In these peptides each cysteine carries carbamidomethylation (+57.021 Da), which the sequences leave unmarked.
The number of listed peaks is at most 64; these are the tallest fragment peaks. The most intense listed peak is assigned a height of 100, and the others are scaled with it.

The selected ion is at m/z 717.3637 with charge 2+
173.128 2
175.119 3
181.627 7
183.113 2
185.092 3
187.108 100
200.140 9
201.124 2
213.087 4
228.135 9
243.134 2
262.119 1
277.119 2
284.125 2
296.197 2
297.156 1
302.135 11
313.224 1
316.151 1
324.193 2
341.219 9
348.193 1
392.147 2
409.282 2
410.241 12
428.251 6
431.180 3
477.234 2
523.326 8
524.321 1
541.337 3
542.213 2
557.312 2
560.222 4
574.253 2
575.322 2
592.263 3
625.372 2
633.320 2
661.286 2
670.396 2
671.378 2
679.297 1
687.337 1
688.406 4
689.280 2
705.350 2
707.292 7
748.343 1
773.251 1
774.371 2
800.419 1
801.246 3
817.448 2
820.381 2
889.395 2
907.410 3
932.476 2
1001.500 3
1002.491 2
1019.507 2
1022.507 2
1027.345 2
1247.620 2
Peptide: NLLSLFEDSLDPA
Reliability: 99%
Competing matches: none close
Mods: none; Chemical formula: C64H100N14O23; Mass error: +3.0 ppm; Source protein: Membrane-associated tyrosine- and threonine-specific cdc2-inhibitory kinase (Pkmyt1, G3IFB6); Protein positions: 478-490; Species: Cricetulus griseus; Observed mass: 1432.713 Da; Order not fixed by the main ion series: N1-L2, P12-A13
Peaks accounted for: y2 187.108 | b4-H2O 410.241 | y3 302.135 | a2 200.140 | b3 341.219 | b2 228.135 | b5-H2O 523.326 | b4 428.251 | b6 688.406 | internal DP 213.087 | internal DP-CO 185.092 | internal DSLD 431.180 | b5 541.337 | b9-H2O 1001.500 | b9 1019.507 | internal LS 201.124 | b11 1247.620 | internal FED 392.147 | y3-H2O 284.125 | b8 932.476 | b6-H2O 670.396 | b6-NH3 671.378 | internal LS-H2O 183.113 | b3-NH3 324.193 | b7 817.448 | internal SLFE 477.234 | internal FE 277.119 | internal LS-CO 173.128 | internal DSL 316.151 | b7-NH3 800.419 | internal SLF 348.193 | a3 313.224

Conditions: The sample derives from Cricetulus griseus. A non-antibody-producing CHO-K1GS cell line was grown in shake flasks to compare the proteome of exponential and stationary growth phases. Cells were harvested at 96 h (exponential, n = 4 flasks) and at 168 h (stationary, n = 4 flasks) after seeding. Experimental condition: strain: CHO-K1GS (non-antibody producing); material: cell pellet; medium: CD FortiCHO with 4 mM L-glutamine; treatment: cycloheximide before harvest; dose: 100 µg/ml for 5 min; time: 96 h (exponential phase). The digesting enzyme was trypsin. Spectra were recorded on Orbitrap Eclipse using HCD fragmentation.